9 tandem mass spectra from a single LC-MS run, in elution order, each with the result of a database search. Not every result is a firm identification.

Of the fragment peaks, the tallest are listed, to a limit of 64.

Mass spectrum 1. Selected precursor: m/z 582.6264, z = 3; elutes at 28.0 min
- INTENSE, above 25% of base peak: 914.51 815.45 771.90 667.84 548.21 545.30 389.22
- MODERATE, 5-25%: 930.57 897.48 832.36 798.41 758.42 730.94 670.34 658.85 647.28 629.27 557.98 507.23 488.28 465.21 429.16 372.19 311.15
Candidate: NC(pam)SATVGQVGNVGVNQK - medium
Fragment ions:
372.19  y3-NH3
389.22  y3
429.16  b4-H2O
488.28  y4
545.30  y5
548.21  b5
629.27  b6-H2O
647.28  b6
758.42  y7
798.41  y8-NH3
815.45  y8
832.36  b8
897.48  y9-NH3
914.51  y9

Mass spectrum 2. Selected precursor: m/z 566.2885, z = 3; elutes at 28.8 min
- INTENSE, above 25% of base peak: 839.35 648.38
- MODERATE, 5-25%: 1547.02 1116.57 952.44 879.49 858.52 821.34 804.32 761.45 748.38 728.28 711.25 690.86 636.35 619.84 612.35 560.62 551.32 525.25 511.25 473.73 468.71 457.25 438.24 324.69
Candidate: AIESNDGKPLPLYQK plus an aluminium ion in place of three protons (+23.958 Da), site not determined - low
Fragment ions:
324.69  y5^2
438.24  y3
525.25  b10^2
551.32  y4
648.38  y5
711.25  b7
761.45  y6
821.34  b8-H2O
839.35  b8
858.52  y7

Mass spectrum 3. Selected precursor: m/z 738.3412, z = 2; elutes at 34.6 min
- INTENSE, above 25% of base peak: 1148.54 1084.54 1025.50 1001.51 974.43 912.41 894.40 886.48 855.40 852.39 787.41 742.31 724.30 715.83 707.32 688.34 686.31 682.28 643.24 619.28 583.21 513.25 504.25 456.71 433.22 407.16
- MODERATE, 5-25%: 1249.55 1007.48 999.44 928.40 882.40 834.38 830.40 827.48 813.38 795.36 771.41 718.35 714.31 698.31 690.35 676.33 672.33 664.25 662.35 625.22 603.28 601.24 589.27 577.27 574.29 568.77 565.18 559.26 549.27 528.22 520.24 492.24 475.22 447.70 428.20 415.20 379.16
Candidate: GGYEITIVDASNGR plus an aluminium ion in place of three protons (+23.958 Da), site not determined - fairly high
Fragment ions:
379.16  a4
407.16  b4
415.20  y4-H2O
428.20  y8^2
433.22  y4
492.24  a5
504.25  y5
520.24  b5
603.28  b6-H2O
625.22  y6-H2O
643.24  y6
724.30  y7-H2O
742.31  y7
855.40  y8

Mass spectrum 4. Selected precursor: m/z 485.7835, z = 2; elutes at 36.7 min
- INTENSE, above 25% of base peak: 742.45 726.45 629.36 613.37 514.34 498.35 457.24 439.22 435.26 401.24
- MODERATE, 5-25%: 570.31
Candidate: EVIDIIP(ox)R - medium
Fragment ions:
439.22  b4-H2O
514.34  y4
570.31  b5
629.36  y5
742.45  y6

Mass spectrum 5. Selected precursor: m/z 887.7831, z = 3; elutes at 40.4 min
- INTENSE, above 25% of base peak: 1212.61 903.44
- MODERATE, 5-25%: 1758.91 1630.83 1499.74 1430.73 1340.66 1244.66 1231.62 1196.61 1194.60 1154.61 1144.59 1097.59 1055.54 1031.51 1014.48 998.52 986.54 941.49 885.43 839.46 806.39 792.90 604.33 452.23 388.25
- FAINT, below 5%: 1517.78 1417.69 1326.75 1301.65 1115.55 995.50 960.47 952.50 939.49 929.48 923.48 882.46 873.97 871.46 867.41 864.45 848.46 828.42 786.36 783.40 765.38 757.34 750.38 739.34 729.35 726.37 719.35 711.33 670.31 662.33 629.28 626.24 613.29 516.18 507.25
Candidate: SKPETGEVIGVFE(cam)SLQPSDTDLGAK - medium
Fragment ions:
388.25  y4
452.23  y9^2
507.25  y10-H2O^2
604.33  y6
613.29  int. PETGEV
629.28  int. PSDTDL
711.33  b7-H2O
719.35  y7
729.35  b7
750.38  b14-H2O^2
806.39  y8
828.42  b8
885.43  y9-H2O
903.44  y9
923.48  b9-H2O
941.49  b9
998.52  b10
1014.48  y10-NH3
1031.51  y10
1097.59  b11
1144.59  y11
1231.62  y12
1244.66  b12
1417.69  y13
1430.73  b13
1499.74  b14-H2O
1517.78  b14
1630.83  b15
1758.91  b16

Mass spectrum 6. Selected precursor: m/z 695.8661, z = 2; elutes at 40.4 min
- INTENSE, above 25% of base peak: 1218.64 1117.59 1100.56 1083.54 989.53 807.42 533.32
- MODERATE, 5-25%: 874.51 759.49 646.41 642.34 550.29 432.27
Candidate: ATTQDDLLTWVK - high
Cleavage: one end was not made by the enzyme
Fragment ions:
432.27  y3
533.32  y4
550.29  y9-H2O^2
646.41  y5
759.49  y6
874.51  y7
989.53  y8
1100.56  y9-NH3
1117.59  y9
1218.64  y10

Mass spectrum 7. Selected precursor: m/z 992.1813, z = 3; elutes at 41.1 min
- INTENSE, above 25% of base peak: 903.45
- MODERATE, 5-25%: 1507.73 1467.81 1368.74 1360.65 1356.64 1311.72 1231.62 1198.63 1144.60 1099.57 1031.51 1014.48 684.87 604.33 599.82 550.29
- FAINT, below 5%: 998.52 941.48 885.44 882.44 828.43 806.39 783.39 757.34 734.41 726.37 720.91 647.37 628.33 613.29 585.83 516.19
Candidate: ITK(fo)SKPETGEVIGVFESLQPSDTDLGAK - very low; else ITKSK(fo)PETGEVIGVFESLQPSDTDLGAK - very low
The doubt is over which residue is modified.
Fragment ions for the leading candidate:
516.19  int. PSDTD
550.29  b10^2
599.82  b11^2
604.33  y6
647.37  b12-H2O^2
684.87  b13^2
734.41  b14^2
806.39  y8
885.44  y9-H2O
903.45  y9
1014.48  y10-NH3
1031.51  y10
1099.57  b10
1144.60  y11
1198.63  b11
1231.62  y12
1311.72  b12
1360.65  y13
1368.74  b13
1467.81  b14
1507.73  y14

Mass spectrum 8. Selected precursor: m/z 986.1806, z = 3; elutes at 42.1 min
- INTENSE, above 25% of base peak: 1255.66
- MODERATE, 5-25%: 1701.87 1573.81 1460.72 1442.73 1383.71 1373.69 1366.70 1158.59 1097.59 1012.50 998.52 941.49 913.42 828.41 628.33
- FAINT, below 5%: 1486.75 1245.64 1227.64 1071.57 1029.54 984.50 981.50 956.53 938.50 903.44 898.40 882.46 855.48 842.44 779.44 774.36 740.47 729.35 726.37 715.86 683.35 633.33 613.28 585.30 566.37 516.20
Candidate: SKPETGEVIGVFESLQPSDTDLGAK(fo)VPK - fairly high
Fragment ions:
516.20  int. PSDTD
613.28  int. PETGEV
628.33  y12^2
683.35  y13-H2O^2
729.35  b7
740.47  y7
828.41  b8
842.44  b16-H2O^2
855.48  y8
941.49  b9
956.53  y9
981.50  b10-NH3
998.52  b10
1071.57  y10
1097.59  b11
1158.59  y11
1227.64  b12-NH3
1255.66  y12
1366.70  y13-NH3
1373.69  b13
1383.71  y13
1442.73  b14-H2O
1460.72  b14
1573.81  b15
1701.87  b16

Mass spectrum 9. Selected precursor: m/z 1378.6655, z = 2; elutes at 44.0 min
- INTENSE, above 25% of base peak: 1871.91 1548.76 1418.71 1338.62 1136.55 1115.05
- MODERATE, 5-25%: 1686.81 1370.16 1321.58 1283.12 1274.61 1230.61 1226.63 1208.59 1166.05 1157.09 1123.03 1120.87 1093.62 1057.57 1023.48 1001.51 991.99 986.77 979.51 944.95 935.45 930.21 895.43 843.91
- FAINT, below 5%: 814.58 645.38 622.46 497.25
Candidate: GPLNNW(diox)ATHLSDPLHTTIIDTFSSS - very low
Fragment ions:
935.45  b17-H2O^2
991.99  b18-H2O^2
1023.48  b9
1115.05  b20^2
1136.55  b10
1157.09  b21-NH3^2
1208.59  y11
1230.61  b22-NH3^2
1321.58  b12-NH3
1338.62  b12
1370.16  prec-NH3^2
1418.71  y13
1548.76  b14

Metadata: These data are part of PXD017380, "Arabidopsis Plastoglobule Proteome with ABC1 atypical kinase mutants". Species: Arabidopsis thaliana. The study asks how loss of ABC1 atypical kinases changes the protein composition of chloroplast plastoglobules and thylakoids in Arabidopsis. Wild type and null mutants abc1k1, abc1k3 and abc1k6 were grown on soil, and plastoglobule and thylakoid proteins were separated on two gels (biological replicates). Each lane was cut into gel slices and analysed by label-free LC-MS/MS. The sample: strain: Col-0; time: 2.5 weeks growth; medium: soil, 16 hour photoperiod. Protease for the digest: trypsin. The instrument was Q Exactive.